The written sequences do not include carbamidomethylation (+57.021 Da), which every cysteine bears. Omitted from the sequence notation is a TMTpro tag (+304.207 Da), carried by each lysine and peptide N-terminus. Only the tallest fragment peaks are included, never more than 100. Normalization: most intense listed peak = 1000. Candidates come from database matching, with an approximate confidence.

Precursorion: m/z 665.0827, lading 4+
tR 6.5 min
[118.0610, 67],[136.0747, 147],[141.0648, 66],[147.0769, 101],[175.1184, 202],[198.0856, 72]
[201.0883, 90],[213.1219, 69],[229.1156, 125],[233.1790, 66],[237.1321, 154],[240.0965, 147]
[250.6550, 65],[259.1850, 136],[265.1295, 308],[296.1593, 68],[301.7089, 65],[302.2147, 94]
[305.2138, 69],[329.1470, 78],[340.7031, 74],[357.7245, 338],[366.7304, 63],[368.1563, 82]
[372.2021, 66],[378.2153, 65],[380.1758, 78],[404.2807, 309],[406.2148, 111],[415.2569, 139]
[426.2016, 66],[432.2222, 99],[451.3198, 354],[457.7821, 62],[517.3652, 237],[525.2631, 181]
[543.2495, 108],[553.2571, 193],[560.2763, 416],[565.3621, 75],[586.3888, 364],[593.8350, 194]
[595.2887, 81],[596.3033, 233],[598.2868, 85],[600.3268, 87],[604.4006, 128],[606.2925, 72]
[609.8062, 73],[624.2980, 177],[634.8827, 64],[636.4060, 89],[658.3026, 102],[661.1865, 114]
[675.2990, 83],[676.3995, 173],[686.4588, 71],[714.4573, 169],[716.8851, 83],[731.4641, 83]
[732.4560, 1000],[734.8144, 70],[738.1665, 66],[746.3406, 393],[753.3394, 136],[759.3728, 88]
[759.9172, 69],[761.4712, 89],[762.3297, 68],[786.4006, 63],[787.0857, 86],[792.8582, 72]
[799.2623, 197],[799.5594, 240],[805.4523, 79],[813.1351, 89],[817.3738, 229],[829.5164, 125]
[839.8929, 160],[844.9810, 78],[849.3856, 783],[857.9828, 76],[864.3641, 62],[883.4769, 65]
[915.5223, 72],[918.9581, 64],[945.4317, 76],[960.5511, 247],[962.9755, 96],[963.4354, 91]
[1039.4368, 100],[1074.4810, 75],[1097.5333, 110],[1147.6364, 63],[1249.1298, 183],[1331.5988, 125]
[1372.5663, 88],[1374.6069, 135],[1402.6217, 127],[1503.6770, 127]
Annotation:
- y1 +R, 175.1184
- y3 +QE, 432.2222
- y4 +Q, 560.2763
- y5 +D, 675.2990
- y6 +A, 746.3406
- y7 +A, 817.3738
- y8 +Q, 945.4317
- y9 +E, 1074.4810
- y12 +GEA, 1331.5988
- y13 +A, 1402.6217
- y14 +T, 1503.6770
- y16++ +PP, 849.3856
- y18++ +PM, 963.4354
- b1 +V, 404.2807
- b2 +L, 517.3652
- b3 +S, 604.4006
- b4 +Q, 732.4560
- b5 +P, 829.5164
- b6 +M, 960.5511
- y4-NH3, 543.2495
- y5-H2O++, 329.1470
- b3-H2O, 586.3888
- b4-H2O, 714.4573
- internal PPT, 296.1593
- internal PPTAGE, 553.2571
- internal PMPPTA, 595.2887
- tag ion, 305.2138
Call: VLSQPMPPTAGEAEQAADQQER - 0.99
Modified residues: only the fixed ones | Elemental formula: C105[13C]7H182N30[15N]2O40S | Theoretical neutral mass: 2656.3087 Da | Matched intensity: 43% | Bonds covered: 17 of 21 | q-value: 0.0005 | Taxon: Homo sapiens | Precursor neutral mass: 2656.302 Da

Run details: Sample origin: Homo sapiens. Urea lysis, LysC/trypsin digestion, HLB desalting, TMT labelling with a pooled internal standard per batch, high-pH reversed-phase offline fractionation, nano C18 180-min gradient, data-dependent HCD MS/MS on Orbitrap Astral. The sample: run type: fraction series; material: spinal cord tissue; extract: high-pH reversed-phase peptide fraction; fraction: 60. For digestion, trypsin was used. Instrument used: Orbitrap Astral. Fragmentation used: HCD.